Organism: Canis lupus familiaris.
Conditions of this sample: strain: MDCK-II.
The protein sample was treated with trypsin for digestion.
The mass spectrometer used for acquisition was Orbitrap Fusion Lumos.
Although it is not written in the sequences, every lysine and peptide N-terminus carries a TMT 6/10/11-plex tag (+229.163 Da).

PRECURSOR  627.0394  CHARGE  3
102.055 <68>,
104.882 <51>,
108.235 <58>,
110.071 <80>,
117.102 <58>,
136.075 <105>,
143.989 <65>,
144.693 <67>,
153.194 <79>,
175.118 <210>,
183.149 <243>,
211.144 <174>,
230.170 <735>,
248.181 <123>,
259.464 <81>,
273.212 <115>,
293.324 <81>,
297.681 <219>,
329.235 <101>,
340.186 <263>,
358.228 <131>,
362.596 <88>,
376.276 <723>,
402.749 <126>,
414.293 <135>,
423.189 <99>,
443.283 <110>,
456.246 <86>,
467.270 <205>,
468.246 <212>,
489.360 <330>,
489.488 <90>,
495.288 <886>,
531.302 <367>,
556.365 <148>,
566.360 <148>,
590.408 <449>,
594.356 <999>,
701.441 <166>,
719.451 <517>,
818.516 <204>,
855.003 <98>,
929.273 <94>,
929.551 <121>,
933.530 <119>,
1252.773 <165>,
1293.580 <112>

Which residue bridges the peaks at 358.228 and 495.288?
The separation is 137.060, consistent with histidine (H) at residue mass 137.059.

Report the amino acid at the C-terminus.
Lysine (K)

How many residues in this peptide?
It has 12 residues.

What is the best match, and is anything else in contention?
#1 QHVPLEQVETLK, 99%

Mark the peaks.
102.055 Imm-E
110.071 Imm-H
183.149 internal PL-CO
211.144 internal PL
230.170 intact tag
297.681 b3^2
340.186 internal PLE
358.228 b1
376.276 y1
402.749 b5^2
467.270 b6^2
468.246 internal PLEQ
489.360 y2
495.288 b2
531.302 b7^2
566.360 a3
590.408 y3
594.356 b3
701.441 y4-H2O
719.451 y4
818.516 y5
929.551 y6-NH3
933.530 b6

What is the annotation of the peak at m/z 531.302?
m/z: 531.302 | Ion: b7^2 | Description: the first 7 residues (QHVPLEQ), charge 2+

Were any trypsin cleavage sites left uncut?
The peptide contains none.

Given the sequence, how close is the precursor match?
The expected m/z is 627.0400, making the error -0.9 ppm.

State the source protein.
Uveal autoantigen with coiled-coil domains and ankyrin repeats (UACA, Q9GL21), residues 1109 to 1120; the same sequence is also encoded elsewhere (other genes: 12).